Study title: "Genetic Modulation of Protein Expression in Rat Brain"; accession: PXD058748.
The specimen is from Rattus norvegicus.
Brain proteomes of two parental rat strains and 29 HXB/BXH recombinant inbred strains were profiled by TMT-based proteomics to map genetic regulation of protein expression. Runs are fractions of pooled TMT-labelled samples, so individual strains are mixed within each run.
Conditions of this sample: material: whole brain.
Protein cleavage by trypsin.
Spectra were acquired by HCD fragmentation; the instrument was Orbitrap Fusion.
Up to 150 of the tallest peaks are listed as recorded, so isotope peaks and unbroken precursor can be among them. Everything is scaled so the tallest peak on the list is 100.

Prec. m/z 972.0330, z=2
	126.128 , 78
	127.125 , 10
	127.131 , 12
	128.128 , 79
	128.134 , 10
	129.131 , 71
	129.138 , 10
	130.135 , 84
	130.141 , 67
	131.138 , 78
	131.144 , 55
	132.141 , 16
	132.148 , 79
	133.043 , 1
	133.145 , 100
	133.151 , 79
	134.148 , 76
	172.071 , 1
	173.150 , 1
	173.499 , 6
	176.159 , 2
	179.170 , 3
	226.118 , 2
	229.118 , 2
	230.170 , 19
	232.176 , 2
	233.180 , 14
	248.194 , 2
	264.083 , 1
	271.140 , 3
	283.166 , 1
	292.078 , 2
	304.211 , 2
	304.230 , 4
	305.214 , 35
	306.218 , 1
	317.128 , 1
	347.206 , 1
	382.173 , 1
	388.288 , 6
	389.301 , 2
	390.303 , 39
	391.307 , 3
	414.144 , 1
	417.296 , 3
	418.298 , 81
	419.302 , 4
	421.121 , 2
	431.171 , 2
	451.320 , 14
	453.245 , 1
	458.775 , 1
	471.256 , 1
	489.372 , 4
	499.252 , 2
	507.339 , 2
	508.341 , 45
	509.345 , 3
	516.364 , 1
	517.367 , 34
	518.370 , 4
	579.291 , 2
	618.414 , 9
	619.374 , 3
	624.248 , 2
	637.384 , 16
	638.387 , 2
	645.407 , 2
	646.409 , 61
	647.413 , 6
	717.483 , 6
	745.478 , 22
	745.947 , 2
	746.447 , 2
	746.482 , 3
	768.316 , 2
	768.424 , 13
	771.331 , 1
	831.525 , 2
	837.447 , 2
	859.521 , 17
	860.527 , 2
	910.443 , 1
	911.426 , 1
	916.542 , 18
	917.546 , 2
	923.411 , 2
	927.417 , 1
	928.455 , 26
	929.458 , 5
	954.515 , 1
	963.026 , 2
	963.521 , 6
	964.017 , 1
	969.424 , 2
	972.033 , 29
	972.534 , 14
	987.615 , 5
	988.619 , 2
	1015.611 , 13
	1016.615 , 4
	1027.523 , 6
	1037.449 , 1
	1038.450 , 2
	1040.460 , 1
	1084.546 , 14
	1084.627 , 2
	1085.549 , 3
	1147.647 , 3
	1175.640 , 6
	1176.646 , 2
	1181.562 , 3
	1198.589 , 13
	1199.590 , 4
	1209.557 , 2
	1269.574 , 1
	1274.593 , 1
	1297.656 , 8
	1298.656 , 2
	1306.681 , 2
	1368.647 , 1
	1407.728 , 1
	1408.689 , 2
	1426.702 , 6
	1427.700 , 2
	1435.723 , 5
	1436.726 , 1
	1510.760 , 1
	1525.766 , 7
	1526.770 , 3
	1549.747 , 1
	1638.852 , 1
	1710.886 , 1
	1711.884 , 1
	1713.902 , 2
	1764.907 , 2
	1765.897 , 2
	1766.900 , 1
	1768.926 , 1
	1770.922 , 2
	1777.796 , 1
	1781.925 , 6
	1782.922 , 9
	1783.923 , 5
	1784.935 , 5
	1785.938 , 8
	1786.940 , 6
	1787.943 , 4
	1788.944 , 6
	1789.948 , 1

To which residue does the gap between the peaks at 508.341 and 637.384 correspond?
The gap is 129.043, which matches glutamate (E), residue mass 129.043.

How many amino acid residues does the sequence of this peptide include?
12 amino acid residues.

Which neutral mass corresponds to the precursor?
Using (m/z − 1.00728) × 2, the mass is 1942.051 Da.

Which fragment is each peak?
451.320 (y1) | 508.341 (y2) | 637.384 (y3) | 768.424 (y4) | 928.455 (y5) | 1027.523 (y6) | 1084.546 (y7) | 1198.589 (y8) | 1297.656 (y9) | 1426.702 (y10) | 1525.766 (y11) | 418.298 (b1) | 517.367 (b2) | 646.409 (b3) | 745.478 (b4) | 859.521 (b5) | 916.542 (b6) | 1015.611 (b7) | 1175.640 (b8) | 1306.681 (b9) | 1435.723 (b10) | 619.374 (y3-H2O) | 910.443 (y5-H2O) | 911.426 (y5-NH3) | 1181.562 (y8-NH3) | 1408.689 (y10-H2O) | 390.303 (a1) | 489.372 (a2) | 618.414 (a3) | 717.483 (a4) | 831.525 (a5) | 987.615 (a7) | 1147.647 (a8) | 1407.728 (a10) | 963.026 (parent-H2O 2+) | 963.521 (parent-NH3 2+) | 972.033 (parent 2+) | 172.071 (int(NG)) | 229.118 (int(VE)) | 264.083 (int(C[Carbamidomethyl]M-CO)) | 271.140 (int(VNG)) | 292.078 (int(C[Carbamidomethyl]M)) | 317.128 (int(GVC[Carbamidomethyl])) | 421.121 (int(C[Carbamidomethyl]ME)) | 431.171 (int(NGVC[Carbamidomethyl])) | 133.043 (imm C(cam)) | 305.214 (cleaved tag) | 126.128 (tag reporter) | 127.125 (tag reporter) | 127.131 (tag reporter) | 128.128 (tag reporter) | 128.134 (tag reporter) | 129.131 (tag reporter) | 129.138 (tag reporter) | 130.135 (tag reporter) | 130.141 (tag reporter) | 131.138 (tag reporter) | 131.144 (tag reporter) | 132.141 (tag reporter) | 132.148 (tag reporter) | 133.145 (tag reporter) | 133.151 (tag reporter) | 134.148 (tag reporter) | 306.218 (cleaved tag isotope) | 391.307 (a1 isotope) | 419.302 (b1 isotope) | 509.345 (y2 isotope) | 518.370 (b2 isotope) | 638.387 (y3 isotope) | 647.413 (b3 isotope) | 746.482 (b4 isotope) | 860.527 (b5 isotope) | 917.546 (b6 isotope) | 929.458 (y5 isotope) | 964.017 (parent-NH3 2+ isotope) | 972.534 (parent 2+ isotope) | 988.619 (a7 isotope) | 1016.615 (b7 isotope) | 1085.549 (y7 isotope) | 1176.646 (b8 isotope) | 1199.590 (y8 isotope) | 1298.656 (y9 isotope) | 1427.700 (y10 isotope) | 1436.726 (b10 isotope) | 1526.770 (y11 isotope)

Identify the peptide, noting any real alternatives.
[TMTpro]-IVEVNGVC[Carbamidomethyl]MEGK[TMTpro] (prob. 99%)